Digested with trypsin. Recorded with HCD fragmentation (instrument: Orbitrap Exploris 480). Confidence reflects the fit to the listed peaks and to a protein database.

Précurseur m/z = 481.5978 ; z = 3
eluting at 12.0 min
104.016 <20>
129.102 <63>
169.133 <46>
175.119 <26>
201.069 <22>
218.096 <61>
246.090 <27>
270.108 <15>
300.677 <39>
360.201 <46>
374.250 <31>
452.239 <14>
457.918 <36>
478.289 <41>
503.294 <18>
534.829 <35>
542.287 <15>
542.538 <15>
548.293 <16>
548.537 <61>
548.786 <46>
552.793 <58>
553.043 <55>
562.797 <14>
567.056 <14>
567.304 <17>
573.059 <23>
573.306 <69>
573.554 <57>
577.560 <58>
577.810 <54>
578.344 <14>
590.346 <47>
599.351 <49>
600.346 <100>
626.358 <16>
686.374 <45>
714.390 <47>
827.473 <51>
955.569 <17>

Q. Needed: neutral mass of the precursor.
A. It comes to 1441.772 Da, via (m/z − 1.00728) × 3.

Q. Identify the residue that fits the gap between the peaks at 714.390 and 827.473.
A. The gap is 113.083, which matches leucine or isoleucine (L/I), residue mass 113.084.

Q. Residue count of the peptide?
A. It contains 12 residues.

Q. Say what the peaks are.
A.
mz,ion
175.119,y1
374.250,y3
503.294,y4
600.346,y5
300.677,y5²⁺
714.390,y6
827.473,y7
955.569,y8
478.289,y8²⁺
534.829,y9²⁺
599.351,y10²⁺
686.374,y11²⁺
457.918,y11³⁺
246.090,b2
590.346,y10-H2O²⁺
218.096,a2

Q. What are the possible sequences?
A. AC[Propionamide]EIKLNPEAKR [0.90]